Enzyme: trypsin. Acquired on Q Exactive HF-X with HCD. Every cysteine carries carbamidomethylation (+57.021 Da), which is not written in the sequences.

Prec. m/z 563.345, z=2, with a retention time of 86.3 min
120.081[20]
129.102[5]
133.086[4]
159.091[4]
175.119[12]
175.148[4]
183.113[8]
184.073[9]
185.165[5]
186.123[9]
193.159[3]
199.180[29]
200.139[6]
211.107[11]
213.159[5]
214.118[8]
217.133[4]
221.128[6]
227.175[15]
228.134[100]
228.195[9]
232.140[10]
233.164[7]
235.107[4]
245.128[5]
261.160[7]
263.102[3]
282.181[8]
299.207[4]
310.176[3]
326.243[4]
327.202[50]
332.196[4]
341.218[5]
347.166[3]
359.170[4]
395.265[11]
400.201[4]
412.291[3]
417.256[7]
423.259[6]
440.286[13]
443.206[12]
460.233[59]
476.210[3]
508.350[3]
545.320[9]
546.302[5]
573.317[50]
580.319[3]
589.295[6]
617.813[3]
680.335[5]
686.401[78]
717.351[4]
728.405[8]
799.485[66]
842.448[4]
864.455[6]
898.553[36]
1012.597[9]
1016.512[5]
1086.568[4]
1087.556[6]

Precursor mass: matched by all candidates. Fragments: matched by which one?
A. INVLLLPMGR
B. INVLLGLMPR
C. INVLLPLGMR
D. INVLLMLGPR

A, sequence INVLLLPMGR. Totals of matched b and y ions: 11 for A, 9 for B, 9 for C and 9 for D.

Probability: 99%
Ion assignments: 175.12: y1; 185.17: int. VL-CO; 186.12: int. NV-CO; 199.18: int. LL-CO; 200.14: a2; 211.11: b2-NH3; 213.16: int. VL; 214.12: int. NV; 227.18: int. LL; 228.13: b2; 232.14: y2; 299.21: a3; 310.18: b3-NH3; 326.24: int. VLL; 327.20: b3; 412.29: a4; 423.26: b4-NH3; 440.29: b4; 443.21: y4-NH3; 460.23: y4; 573.32: y5; 686.40: y6; 799.49: y7; 898.55: y8; 1012.60: y9